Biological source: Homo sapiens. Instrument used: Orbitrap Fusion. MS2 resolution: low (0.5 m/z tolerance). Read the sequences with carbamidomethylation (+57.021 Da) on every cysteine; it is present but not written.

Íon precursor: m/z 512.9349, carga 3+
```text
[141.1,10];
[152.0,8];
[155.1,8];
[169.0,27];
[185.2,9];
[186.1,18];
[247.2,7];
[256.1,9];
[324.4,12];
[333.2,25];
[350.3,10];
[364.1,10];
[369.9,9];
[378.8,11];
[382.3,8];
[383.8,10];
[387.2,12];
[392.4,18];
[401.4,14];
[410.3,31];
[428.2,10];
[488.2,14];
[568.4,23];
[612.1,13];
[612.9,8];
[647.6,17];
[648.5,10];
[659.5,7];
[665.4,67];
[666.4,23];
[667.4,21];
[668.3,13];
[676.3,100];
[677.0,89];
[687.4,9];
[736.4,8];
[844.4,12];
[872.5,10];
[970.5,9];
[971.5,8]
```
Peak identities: 169.0 = b2-NH3, 185.2 = y1, 186.1 = b2, 247.2 = y5-H2O^2, 401.4 = b8^2 or b5, 410.3 = y4, 568.4 = y6, 665.4 = y7, 666.4 = y7 13C, 676.3 = y14^2, 736.4 = y8, 872.5 = b9, 970.5 = y10
Best hit: GQGASR[Label:13C(6)15N(4)]PHAPGTPAGR[Label:13C(6)15N(4)] (99%)
Modified residues: a heavy SILAC label on R6 and a heavy SILAC label on R16 | Chemical formula: C50[13C]12H101N17[15N]8O20 | Calculated monoisotopic mass: 1535.7820 Da | Mass error: +0.6 ppm | Matched intensity: 47% | Neutral mass: 1535.783 Da